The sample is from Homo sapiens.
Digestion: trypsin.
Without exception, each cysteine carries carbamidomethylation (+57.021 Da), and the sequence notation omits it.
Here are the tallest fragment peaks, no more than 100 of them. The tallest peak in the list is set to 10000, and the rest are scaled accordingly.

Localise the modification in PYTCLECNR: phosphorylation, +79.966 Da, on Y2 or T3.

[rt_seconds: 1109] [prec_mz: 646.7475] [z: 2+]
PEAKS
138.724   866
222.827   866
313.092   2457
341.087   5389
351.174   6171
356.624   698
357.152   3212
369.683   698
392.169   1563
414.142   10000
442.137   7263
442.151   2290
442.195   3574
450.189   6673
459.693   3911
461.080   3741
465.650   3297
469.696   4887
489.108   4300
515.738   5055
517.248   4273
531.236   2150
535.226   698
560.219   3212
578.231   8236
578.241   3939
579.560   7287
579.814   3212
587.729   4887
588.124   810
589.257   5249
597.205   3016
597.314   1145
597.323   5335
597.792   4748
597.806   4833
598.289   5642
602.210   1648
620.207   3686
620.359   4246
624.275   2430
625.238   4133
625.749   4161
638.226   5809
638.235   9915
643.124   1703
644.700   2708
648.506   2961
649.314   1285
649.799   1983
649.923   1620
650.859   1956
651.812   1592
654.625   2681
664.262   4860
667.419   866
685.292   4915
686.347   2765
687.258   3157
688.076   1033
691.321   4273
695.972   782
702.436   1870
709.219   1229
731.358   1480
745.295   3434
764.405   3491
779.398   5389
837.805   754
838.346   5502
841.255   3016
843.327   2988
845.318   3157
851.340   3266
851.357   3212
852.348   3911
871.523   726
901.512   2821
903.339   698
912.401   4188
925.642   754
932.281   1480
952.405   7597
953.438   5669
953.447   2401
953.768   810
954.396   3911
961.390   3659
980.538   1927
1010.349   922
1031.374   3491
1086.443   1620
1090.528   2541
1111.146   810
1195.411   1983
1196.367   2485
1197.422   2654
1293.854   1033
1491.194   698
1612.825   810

Y2 carries the modification: PY[Phospho]TCLECNR. Placement on Y2 fits b2 at 341.087 and y7 at 952.405; placement on T3 does not.

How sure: high
Annotation: 578.23 is y4, 691.32 is y5, 851.36 is y6, 952.41 is y7, 1195.41 is y8, 341.09 is b2, 442.14 is b3, 560.22 is y4-H2O, 313.09 is a2, 414.14 is a3, 638.23 is p-NH3(2+)